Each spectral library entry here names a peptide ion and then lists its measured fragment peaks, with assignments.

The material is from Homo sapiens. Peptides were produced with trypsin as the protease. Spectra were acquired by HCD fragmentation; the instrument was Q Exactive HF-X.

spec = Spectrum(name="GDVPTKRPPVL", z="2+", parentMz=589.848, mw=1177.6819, MZ=[83.061,84.045,84.081,86.097,90.056,100.076,101.071,102.055,104.053,110.072,120.081,129.066,129.102,130.086,136.075,143.118,145.097,147.076,147.113,153.102,155.081,157.060,171.112,172.107,173.055,173.092,175.120,187.106,199.108,200.102,201.104,226.117,244.128,248.160,249.159,272.122,277.154,285.133,346.163,347.227,374.743,388.743,392.181,425.275,445.285,454.289,463.254,485.279,503.280,503.823,581.366,586.329,627.322,653.357,653.694,691.325,709.478,761.384,763.371,810.519,838.370,841.415,905.414,907.572], I=[5.0,7.2,24.8,56.9,9.8,7.0,6.0,13.1,9.2,19.4,12.0,7.3,53.6,10.3,33.9,8.5,10.6,7.8,23.1,15.1,13.1,5.4,13.5,5.0,6.4,17.3,14.7,5.6,9.7,5.0,13.9,15.0,19.6,11.6,33.6,7.4,15.7,5.7,9.4,7.8,6.4,11.7,48.2,13.4,4.9,100.0,5.0,5.1,5.0,36.0,6.5,5.6,39.2,6.3,7.5,57.7,9.3,6.4,5.4,15.7,5.9,12.3,12.9,49.2], assignment=["","","imm. K-NH3","imm. L/I","","","","","","","","","","","","","","","","","","","","","b2","","","","","","","","a3","","","b3","","","","","","","","y4","y8-H2O 2+","y8 2+","","","","y9 2+","","","","","","","","","","y7","","","","y8"])
Probability correct: 0.99

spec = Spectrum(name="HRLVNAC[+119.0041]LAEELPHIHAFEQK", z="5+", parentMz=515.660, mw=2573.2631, MZ=[183.149,185.128,199.179,201.086,201.123,203.065,211.143,215.138,235.119,241.080,257.161,258.143,259.091,275.172,310.683,330.127,333.504,339.236,346.204,348.202,354.713,357.183,369.528,380.714,435.747,437.256,457.208,466.276,482.819,485.201,492.792,505.264,506.315,513.313,513.751,549.268,551.281,553.790,610.325,611.316,613.291,613.791,620.359,622.311,624.397,626.397,665.843,674.857,675.366,678.311,691.393,708.402,730.371,739.372,754.484,759.374,760.412,761.406,775.393,815.345,872.457,964.626,1106.559,1838.689], I=[12.9,9.0,11.0,13.7,8.1,9.5,8.5,10.5,43.5,10.9,18.2,15.0,10.4,18.5,15.8,8.6,13.3,8.2,15.8,12.5,11.6,18.0,15.3,62.0,11.4,20.1,31.7,19.4,28.9,8.6,8.1,28.1,10.3,36.7,27.7,29.7,13.9,100.0,11.4,9.6,14.9,27.2,8.4,15.5,38.1,10.5,9.7,13.8,15.6,30.8,10.2,7.8,14.2,12.7,10.2,33.0,27.2,9.0,10.4,10.1,20.5,22.5,9.8,8.1], assignment=["int(LP-CO)","int(LA)","","int(AE)","","","int(LP)","","int(PH)","int(EE-H2O)","y2-H2O","y2-NH3","int(EE)","y2","b5 2+","int(AEE)","","","b6 2+","int(LPH)","","","y9 3+","","","","b7 2+","","","","","y8 2+","b4","","b8 2+","b9 2+","y4","y9 2+","y10 2+","","","b10 2+","b5","y5","","","y11-H2O 2+","y11 2+","","b11 2+","b6","","y12-H2O 2+","y12 2+","","y6","","","","","y7","","y9",""])
Probability correct: 0.90

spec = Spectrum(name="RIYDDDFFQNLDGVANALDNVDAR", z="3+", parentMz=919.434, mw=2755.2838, MZ=[200.138,226.001,226.118,228.133,229.117,240.169,243.107,246.157,268.164,276.133,337.187,339.204,352.409,431.229,433.139,445.490,450.271,485.280,560.273,574.294,579.786,626.339,627.666,658.284,663.303,670.343,686.802,689.318,695.315,695.813,714.327,778.329,779.354,794.445,802.397,871.381,873.422,874.439,880.432,898.456,925.403,929.449,987.482,1010.494,1035.490,1058.526,1069.488,1072.459,1073.484,1191.536,1200.517,1214.596,1255.610,1292.591,1314.566,1329.624,1330.607,1389.631,1390.629,1408.547,1443.631,1599.677,1781.863,2031.406], I=[22.8,16.5,40.6,17.5,16.4,19.0,18.7,58.9,22.4,18.9,53.0,51.5,16.9,23.4,21.2,20.6,21.6,18.3,17.2,28.6,21.5,16.7,16.3,17.5,17.7,20.2,17.5,47.6,38.6,46.0,29.4,32.6,18.8,21.5,45.7,18.5,29.7,15.8,17.3,39.2,61.7,33.8,61.1,22.4,16.5,100.0,17.1,39.9,17.5,15.8,32.1,20.4,17.2,19.3,26.9,38.1,21.8,81.9,96.7,17.4,26.4,19.6,41.5,15.8], assignment=["","","","int(GVA)","","","","y2","","","","","","","","","","","","y5","","","","","b5","","","y6","","","b11 2+","b6","","","y7","","y8","","","","b7","","y9","","","y10","","b8","","","b9","y12","","","b10","y13","","","","","","b13","",""])
Probability correct: 0.99